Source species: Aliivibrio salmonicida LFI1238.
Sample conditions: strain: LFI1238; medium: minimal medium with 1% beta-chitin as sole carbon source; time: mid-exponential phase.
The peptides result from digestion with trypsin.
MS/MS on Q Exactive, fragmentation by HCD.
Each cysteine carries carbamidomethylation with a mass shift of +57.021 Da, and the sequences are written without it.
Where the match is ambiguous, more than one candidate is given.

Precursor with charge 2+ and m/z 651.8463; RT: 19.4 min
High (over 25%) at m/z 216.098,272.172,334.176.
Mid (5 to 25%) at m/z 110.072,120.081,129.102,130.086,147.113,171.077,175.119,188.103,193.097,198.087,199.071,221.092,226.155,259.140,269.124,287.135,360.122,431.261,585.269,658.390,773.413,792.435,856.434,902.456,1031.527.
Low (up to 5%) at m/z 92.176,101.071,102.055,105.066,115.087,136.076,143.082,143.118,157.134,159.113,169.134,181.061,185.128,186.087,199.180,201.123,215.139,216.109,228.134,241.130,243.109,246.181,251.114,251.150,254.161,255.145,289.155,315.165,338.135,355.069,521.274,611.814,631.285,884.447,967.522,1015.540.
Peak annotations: 147.113: y1, 246.181: y2, 431.261: y4, 658.390: y7, 773.413: y8, 902.456: y9, 1015.540: y10, 216.098: b2, 287.135: b3, 129.102: y1-H2O, 130.086: y1-NH3, 884.447: y9-H2O, 198.087: b2-H2O, 199.071: b2-NH3, 269.124: b3-H2O, 188.103: a2, 259.140: a3, 228.134: int(GGI), 101.071: Q immonium, 102.055: E immonium
Matches:
#1 NTAIEDGGIGQVK isolated at M+1 (confidence 90%)
PTMs: none; Theoretical neutral mass: 1300.6623 Da; Share of listed intensity explained: 39%; Bonds covered: 8 of 12; Precursor neutral mass: 1301.678 Da (M+1 peak); Stretches of unproven order: N1-T2, G7-I9, G10-Q11
Further peaks fit a co-eluting peptide: GYIIPKPM(+15.99)DPR/2 at m/z 651.85, with 175.119: y1, 221.092: b2, 272.172: y2, 334.176: b3, 631.285: y5, 856.434: y7, 1031.527: b9